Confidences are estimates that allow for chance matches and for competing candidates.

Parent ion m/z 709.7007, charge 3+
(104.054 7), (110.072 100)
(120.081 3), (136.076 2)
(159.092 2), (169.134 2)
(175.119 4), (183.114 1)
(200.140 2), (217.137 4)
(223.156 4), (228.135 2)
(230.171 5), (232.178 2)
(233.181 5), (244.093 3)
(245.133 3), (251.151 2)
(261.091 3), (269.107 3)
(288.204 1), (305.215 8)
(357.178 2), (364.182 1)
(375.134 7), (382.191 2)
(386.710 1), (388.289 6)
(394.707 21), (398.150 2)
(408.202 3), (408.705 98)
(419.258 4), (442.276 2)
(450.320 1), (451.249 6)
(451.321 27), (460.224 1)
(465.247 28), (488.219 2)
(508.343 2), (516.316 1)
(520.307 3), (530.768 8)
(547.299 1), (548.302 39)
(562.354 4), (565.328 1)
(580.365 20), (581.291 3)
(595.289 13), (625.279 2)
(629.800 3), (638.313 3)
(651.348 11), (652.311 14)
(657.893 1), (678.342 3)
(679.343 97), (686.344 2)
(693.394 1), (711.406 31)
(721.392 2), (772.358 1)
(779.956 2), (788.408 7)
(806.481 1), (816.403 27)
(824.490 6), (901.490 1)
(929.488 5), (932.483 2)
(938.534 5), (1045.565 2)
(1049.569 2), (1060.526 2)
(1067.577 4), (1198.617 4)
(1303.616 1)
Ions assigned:
  451.321 y1
  580.365 y2
  711.406 y3
  824.490 y4
  938.534 y5
  1067.577 y6
  1198.617 y7
  419.258 b1
  548.302 b2
  679.343 b3
  816.403 b4
  408.705 b4++
  929.488 b5
  465.247 b5++
  1060.526 b6
  530.768 b6++
  595.289 b7++
  1303.616 b8
  652.311 b8++
  562.354 y2-H2O
  693.394 y3-H2O
  806.481 y4-H2O
  1049.569 y6-H2O
  520.307 a2
  651.348 a3
  788.408 a4
  901.490 a5
  200.140 NI-CO internal
  217.137 IM-CO internal
  223.156 HI-CO internal
  228.135 NI internal
  244.093 EN internal
  245.133 IM internal
  251.151 HI internal
  261.091 EM internal
  269.107 MH internal
  357.178 ENI internal
  375.134 MEN internal
  382.191 MHI internal
  398.150 EMH internal
  488.219 IMEN internal
  104.054 imm. M
  110.072 imm. H
  305.215 tag ion
ID: (+304.21)-NEMHIMENIMEK(+304.21)
Posterior probability: 90%
Other possibilities: none found
Modifications: a TMTpro tag on the N-terminus and a TMTpro tag on K12 | Formula: C78[13C]14H153N19[15N]4O27S3 | Monoisotopic mass: 2126.0819 Da | Matched intensity: 86% | Measured neutral mass: 2126.080 Da | Order not shown by the fragments: none

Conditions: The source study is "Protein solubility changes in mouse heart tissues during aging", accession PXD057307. In terms of species, the sample is from Mus musculus. Sample details: material: heart tissue; fraction: 40. Protein digestion was performed with trypsin. Instrument: Q Exactive HF; fragmentation: HCD.